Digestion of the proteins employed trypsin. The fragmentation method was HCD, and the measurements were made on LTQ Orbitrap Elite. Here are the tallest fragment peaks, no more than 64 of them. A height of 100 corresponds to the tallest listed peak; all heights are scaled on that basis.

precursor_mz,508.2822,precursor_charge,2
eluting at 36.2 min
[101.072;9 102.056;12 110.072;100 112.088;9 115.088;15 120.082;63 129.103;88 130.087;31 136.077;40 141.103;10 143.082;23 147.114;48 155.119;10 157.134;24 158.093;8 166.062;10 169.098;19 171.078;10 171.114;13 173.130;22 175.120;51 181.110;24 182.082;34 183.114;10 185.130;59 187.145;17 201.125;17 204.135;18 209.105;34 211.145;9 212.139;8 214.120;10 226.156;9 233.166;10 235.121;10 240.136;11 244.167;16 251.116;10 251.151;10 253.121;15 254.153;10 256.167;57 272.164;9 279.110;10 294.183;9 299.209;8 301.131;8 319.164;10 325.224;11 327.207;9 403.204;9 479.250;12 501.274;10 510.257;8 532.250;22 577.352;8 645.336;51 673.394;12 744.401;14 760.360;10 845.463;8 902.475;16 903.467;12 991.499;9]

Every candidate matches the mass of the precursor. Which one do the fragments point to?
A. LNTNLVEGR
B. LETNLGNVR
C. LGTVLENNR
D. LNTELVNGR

The answer is C, LGTVLENNR. The b and y ion matches total 2 for A, 2 for B, 9 for C and 2 for D.

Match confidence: confident, 99%
Ions assigned:
102.056	imm(E)
112.088	imm(R-NH3)
158.093	y1-NH3
171.114	b2
175.120	y1
244.167	a3
254.153	b3-H2O
272.164	b3
403.204	y3
532.250	y4
645.336	y5
744.401	y6
845.463	y7
902.475	y8